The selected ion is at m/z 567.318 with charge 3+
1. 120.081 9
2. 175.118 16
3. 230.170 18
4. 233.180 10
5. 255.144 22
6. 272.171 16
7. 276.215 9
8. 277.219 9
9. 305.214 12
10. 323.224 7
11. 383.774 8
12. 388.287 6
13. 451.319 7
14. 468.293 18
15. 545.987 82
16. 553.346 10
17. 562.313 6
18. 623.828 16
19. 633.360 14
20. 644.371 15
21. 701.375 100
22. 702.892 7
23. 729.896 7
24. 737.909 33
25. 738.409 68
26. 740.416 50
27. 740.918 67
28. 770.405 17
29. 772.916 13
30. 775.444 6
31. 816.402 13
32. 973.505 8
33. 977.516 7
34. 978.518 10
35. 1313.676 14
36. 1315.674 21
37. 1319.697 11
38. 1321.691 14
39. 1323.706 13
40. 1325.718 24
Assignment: (+304.21)-M(+15.99)K(+304.21)DGLC(+57.02)VPR (confidence 98%)
Monoisotopic mass: 1698.9406 Da
Intensity explained: 32%
Bond coverage: 4 of 8
What each peak is: y1 175.118, y2 272.171, y6 701.375, y7 816.402, y2-NH3 255.144, parent-CH4SO+++ 545.987, whole tag 305.214

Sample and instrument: Sample: Homo sapiens. Enzyme: trypsin. Instrument: Orbitrap Exploris 480; fragmentation: HCD.